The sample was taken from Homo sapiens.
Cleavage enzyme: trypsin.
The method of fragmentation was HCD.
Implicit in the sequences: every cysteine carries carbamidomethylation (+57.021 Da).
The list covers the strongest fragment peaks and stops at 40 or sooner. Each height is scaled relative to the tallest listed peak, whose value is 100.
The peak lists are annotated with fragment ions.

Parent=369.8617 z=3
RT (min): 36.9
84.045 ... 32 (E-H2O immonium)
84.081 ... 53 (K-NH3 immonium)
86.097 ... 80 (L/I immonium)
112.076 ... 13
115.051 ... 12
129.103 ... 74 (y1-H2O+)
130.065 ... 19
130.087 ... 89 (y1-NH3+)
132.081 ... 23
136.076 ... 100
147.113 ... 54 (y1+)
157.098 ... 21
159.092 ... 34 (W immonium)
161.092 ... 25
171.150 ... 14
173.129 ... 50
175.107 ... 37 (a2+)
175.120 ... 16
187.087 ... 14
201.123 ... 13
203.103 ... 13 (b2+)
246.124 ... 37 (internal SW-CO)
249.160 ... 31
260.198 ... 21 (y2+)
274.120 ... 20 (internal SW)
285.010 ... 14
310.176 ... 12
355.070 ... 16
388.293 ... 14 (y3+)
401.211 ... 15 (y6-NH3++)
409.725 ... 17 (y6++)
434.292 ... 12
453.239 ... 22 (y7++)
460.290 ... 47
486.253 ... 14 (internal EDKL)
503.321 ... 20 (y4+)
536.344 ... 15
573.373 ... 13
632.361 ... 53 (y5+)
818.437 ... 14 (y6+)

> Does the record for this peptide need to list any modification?
Modifications to report: none.

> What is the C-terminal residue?
It is lysine (K).

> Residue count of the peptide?
Residue count: 9.

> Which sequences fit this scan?
#1 TTSWEDKLK: very strong

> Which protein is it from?
Unhealthy ribosome biogenesis protein 2 homolog (URB2, Q14146), residues 16 to 24.